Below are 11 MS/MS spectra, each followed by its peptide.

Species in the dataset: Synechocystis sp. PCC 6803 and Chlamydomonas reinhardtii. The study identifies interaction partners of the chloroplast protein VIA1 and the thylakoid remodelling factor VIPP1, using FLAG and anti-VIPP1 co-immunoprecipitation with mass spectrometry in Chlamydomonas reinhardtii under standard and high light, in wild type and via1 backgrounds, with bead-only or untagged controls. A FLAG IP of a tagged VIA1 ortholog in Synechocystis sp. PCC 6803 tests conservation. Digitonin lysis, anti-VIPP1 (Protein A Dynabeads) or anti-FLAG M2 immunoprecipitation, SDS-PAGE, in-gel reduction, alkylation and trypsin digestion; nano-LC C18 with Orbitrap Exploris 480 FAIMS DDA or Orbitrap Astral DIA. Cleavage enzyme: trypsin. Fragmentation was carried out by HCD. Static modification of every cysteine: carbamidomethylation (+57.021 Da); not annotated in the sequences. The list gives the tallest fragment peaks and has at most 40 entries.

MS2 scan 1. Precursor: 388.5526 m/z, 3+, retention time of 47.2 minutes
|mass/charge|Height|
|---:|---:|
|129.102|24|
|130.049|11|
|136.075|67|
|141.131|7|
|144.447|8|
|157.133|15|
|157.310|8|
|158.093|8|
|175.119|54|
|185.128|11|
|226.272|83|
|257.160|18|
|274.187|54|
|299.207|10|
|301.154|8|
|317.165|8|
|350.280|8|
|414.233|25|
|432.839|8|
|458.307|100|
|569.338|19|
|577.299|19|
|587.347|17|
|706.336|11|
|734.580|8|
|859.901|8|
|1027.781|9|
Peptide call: AKVDYEAIVR
Certainty: 99%
Other contenders: none in contention
Modifications: none
Calculated monoisotopic mass: 1162.6346 Da
Error: +1.2 ppm
Measured neutral mass: 1162.636 Da
Ion assignments:
- imm(Y), 136.075
- AI-CO internal, 157.133
- y(1)-NH3, 158.093
- y(1), 175.119
- AI internal, 185.128
- y(2)-NH3, 257.160
- y(2), 274.187
- b(3), 299.207
- b(4), 414.233
- y(4), 458.307
- y(5)-H2O, 569.338
- b(5), 577.299
- y(5), 587.347
- b(6), 706.336

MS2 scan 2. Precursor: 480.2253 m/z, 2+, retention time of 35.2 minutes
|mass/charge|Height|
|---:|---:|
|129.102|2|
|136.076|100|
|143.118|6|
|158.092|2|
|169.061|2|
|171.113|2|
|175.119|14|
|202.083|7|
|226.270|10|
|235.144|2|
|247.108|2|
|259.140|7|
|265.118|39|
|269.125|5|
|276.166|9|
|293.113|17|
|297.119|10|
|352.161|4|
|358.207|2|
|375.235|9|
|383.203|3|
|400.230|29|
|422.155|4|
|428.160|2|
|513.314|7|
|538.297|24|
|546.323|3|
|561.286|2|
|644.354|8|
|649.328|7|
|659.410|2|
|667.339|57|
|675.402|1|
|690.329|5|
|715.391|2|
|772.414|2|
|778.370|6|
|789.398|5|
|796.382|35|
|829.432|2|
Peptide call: YEEYVTR
Certainty: 99%
Other contenders: none in contention
Modifications: none
Calculated monoisotopic mass: 958.4396 Da
Error: -3.7 ppm
Measured neutral mass: 958.436 Da
Ion assignments:
- imm(Y), 136.076
- y(1)-NH3, 158.092
- y(1), 175.119
- y(2)-NH3, 259.140
- a(2), 265.118
- y(2), 276.166
- b(2), 293.113
- y(3)-NH3, 358.207
- y(3), 375.235
- b(3), 422.155
- y(4), 538.297
- y(5)-H2O, 649.328
- y(5), 667.339
- y(6)-H2O, 778.370
- y(6), 796.382

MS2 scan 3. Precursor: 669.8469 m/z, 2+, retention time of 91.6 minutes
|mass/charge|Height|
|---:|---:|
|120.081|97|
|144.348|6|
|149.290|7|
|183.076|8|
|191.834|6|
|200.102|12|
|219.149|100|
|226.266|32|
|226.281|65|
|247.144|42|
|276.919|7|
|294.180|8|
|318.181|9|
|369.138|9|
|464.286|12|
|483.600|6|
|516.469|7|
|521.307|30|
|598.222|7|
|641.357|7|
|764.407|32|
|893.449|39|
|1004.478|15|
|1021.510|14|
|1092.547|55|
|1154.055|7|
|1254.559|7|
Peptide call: FVAQEGWGGLFK
Certainty: 99%
Other contenders: none in contention
Modifications: none
Calculated monoisotopic mass: 1337.6768 Da
Error: +1.8 ppm
Measured neutral mass: 1337.679 Da
Ion assignments:
- imm(F), 120.081
- AQ internal, 200.102
- a(2), 219.149
- b(2), 247.144
- y(2), 294.180
- b(3), 318.181
- y(4), 464.286
- y(5), 521.307
- y(7), 764.407
- y(8), 893.449
- y(9)-NH3, 1004.478
- y(9), 1021.510
- y(10), 1092.547

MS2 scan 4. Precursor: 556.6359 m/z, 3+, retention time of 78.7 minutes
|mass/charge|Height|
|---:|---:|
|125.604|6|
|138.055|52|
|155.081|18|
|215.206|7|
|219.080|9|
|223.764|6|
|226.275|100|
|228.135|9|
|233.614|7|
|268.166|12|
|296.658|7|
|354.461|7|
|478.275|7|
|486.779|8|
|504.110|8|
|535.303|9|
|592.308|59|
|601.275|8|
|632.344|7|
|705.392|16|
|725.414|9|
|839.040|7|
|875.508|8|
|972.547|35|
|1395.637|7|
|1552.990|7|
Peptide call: AM[Oxidation]LNIHPGLLPSFGGK
Certainty: 90%
Other contenders: none in contention
Modifications: oxidation on M2
Calculated monoisotopic mass: 1666.8865 Da
Error: -0.4 ppm
Measured neutral mass: 1666.886 Da
Ion assignments:
- b(2)-CH4SO, 155.081
- b(2), 219.080
- b(3)-CH4SO, 268.166
- y(6)++, 296.658
- LNIH internal, 478.275
- y(10)++, 486.779
- parent-CH4SO+++, 535.303
- y(6), 592.308
- y(7), 705.392
- y(14)++, 725.414
- y(10), 972.547

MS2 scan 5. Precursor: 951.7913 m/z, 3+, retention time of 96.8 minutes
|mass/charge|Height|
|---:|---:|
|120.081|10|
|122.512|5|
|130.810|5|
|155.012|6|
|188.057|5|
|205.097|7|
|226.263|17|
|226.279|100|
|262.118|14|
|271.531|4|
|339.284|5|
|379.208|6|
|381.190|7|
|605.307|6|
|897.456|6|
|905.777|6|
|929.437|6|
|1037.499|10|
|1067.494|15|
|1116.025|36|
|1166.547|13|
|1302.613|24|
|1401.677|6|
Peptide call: GFGFITPGGGGEDLFVHQTNINSEGFR
Certainty: 90%
Other contenders: none in contention
Modifications: none
Calculated monoisotopic mass: 2852.3518 Da
Error: +0.1 ppm
Measured neutral mass: 2852.352 Da
Ion assignments:
- imm(F), 120.081
- b(2), 205.097
- b(3), 262.118
- y(3), 379.208
- b(6)-H2O, 605.307
- y(9), 1037.499
- y(20)++, 1067.494
- y(21)++, 1116.025
- y(22)++, 1166.547
- y(11), 1302.613
- y(12), 1401.677

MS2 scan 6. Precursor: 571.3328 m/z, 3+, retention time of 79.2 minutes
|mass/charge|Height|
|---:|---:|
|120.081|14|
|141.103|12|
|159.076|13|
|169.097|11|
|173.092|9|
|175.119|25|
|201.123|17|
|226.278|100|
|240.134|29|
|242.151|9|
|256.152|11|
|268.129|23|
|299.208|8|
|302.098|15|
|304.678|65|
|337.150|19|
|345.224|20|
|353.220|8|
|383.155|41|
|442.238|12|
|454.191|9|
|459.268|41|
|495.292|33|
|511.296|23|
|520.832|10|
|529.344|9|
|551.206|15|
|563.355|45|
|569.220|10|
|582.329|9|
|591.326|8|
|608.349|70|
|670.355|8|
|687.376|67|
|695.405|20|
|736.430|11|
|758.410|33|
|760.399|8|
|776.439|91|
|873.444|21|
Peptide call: LSPALAAALQPAPPAAPR
Certainty: 90%
Other contenders: none in contention
Modifications: none
Calculated monoisotopic mass: 1710.9781 Da
Error: -0.9 ppm
Measured neutral mass: 1710.977 Da
Ion assignments:
- y(1), 175.119
- b(2), 201.123
- PAA internal, 240.134
- y(5)++, 256.152
- y(6)++, 304.678
- PALA internal, 353.220
- PALAAA internal, 495.292
- y(5), 511.296
- y(6)-NH3, 591.326
- y(6), 608.349
- b(8), 695.405
- y(8), 776.439

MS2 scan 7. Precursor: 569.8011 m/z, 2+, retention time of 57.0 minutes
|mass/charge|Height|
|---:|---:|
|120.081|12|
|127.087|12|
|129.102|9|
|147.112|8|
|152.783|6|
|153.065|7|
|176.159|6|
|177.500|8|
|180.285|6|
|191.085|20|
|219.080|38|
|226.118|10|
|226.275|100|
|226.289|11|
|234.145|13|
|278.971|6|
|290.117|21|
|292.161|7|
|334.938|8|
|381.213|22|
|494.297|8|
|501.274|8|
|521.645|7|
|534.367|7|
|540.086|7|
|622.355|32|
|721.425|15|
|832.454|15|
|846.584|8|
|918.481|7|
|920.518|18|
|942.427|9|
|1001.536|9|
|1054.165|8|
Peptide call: M[Oxidation]AAQVGAIFSK
Certainty: 99%
Other contenders: none in contention
Modifications: oxidation on M1
Calculated monoisotopic mass: 1137.5852 Da
Error: +2.1 ppm
Measured neutral mass: 1137.588 Da
Ion assignments:
- imm(F), 120.081
- y(1)-H2O, 129.102
- y(1), 147.112
- a(2), 191.085
- b(2), 219.080
- b(3)-CH4SO, 226.118
- y(2), 234.145
- b(3), 290.117
- y(3), 381.213
- y(4), 494.297
- y(6), 622.355
- y(7), 721.425
- y(8)-NH3, 832.454
- y(9), 920.518

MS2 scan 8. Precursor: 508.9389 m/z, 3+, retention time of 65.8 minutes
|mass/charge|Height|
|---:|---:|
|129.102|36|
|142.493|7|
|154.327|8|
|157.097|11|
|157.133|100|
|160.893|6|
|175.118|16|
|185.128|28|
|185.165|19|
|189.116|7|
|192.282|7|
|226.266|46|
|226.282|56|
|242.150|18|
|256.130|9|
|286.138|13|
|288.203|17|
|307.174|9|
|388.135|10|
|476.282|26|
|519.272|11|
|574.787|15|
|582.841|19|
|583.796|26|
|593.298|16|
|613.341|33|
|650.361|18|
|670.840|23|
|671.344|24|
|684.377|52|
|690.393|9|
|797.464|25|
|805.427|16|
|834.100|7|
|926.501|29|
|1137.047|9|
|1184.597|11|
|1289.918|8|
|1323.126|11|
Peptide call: ALGVEEELAHTSIR
Certainty: 99%
Other contenders: none in contention
Modifications: none
Calculated monoisotopic mass: 1523.7944 Da
Error: +0.3 ppm
Measured neutral mass: 1523.795 Da
Ion assignments:
- GV-CO internal, 129.102
- GV internal, 157.097
- a(2), 157.133
- y(1), 175.118
- b(2), 185.128
- b(3), 242.150
- GVE internal, 286.138
- y(2), 288.203
- y(5)++, 307.174
- EEE internal, 388.135
- y(4), 476.282
- y(9)-H2O++, 519.272
- y(10)-H2O++, 583.796
- y(5), 613.341
- y(12)++, 670.840
- y(12)++ isotope, 671.344
- y(6), 684.377
- y(7), 797.464
- y(8), 926.501
- y(10), 1184.597

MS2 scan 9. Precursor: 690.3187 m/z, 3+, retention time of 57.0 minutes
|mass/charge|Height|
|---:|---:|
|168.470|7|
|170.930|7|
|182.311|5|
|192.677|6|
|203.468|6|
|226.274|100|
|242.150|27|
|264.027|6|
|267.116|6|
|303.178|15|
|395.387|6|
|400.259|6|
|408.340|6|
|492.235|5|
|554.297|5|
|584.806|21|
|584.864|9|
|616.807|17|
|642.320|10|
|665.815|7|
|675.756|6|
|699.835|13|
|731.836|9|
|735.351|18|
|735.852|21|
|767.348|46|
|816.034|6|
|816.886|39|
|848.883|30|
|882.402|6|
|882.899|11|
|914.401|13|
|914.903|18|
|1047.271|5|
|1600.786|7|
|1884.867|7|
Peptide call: AGLMYADDTPVEAM[Oxidation]REQR
Certainty: 90%
Other contenders: none in contention
Modifications: oxidation on M14
Calculated monoisotopic mass: 2067.9354 Da
Error: -0.5 ppm
Measured neutral mass: 2067.934 Da
Ion assignments:
- b(3), 242.150
- y(2), 303.178
- y(10)-CH4SO++, 584.806
- y(10)++, 616.807
- y(12)-CH4SO++, 699.835
- y(12)++, 731.836
- y(5), 735.351
- y(13)++, 767.348
- y(14)-CH4SO++, 816.886
- y(14)++, 848.883
- y(15)-CH4SO++, 882.402
- y(15)-CH4SO++ isotope, 882.899
- y(15)++, 914.401
- y(15)++ isotope, 914.903

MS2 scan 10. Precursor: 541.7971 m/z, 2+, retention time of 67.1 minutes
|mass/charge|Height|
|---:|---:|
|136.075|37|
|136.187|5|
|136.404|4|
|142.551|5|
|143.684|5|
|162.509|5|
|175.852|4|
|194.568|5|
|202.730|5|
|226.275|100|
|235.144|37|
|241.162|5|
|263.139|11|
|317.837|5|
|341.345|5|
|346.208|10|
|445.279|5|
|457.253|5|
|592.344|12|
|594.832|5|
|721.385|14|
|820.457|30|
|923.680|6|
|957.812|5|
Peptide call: YVVEFVAGAK
Certainty: 99%
Other contenders: none in contention
Modifications: none
Calculated monoisotopic mass: 1081.5808 Da
Error: -1.1 ppm
Measured neutral mass: 1081.580 Da
Ion assignments:
- imm(Y), 136.075
- a(2), 235.144
- b(2), 263.139
- y(4), 346.208
- y(5), 445.279
- y(6), 592.344
- y(7), 721.385
- y(8), 820.457

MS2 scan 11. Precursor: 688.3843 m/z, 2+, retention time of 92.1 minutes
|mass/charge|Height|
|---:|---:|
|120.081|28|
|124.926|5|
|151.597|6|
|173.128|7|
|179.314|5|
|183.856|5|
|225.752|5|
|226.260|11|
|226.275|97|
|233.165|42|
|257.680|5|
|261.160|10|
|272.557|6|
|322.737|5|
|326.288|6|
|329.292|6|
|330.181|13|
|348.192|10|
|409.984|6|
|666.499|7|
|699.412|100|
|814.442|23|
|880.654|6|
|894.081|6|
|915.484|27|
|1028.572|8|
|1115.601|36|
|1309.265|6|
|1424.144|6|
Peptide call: FLSLTDPSVLAGR
Certainty: 90%
Other contenders: none in contention
Modifications: none
Calculated monoisotopic mass: 1374.7507 Da
Error: +2.4 ppm
Measured neutral mass: 1374.754 Da
Ion assignments:
- imm(F), 120.081
- a(2), 233.165
- b(2), 261.160
- b(3)-H2O, 330.181
- b(3), 348.192
- y(7), 699.412
- y(8), 814.442
- y(9), 915.484
- y(10), 1028.572
- y(11), 1115.601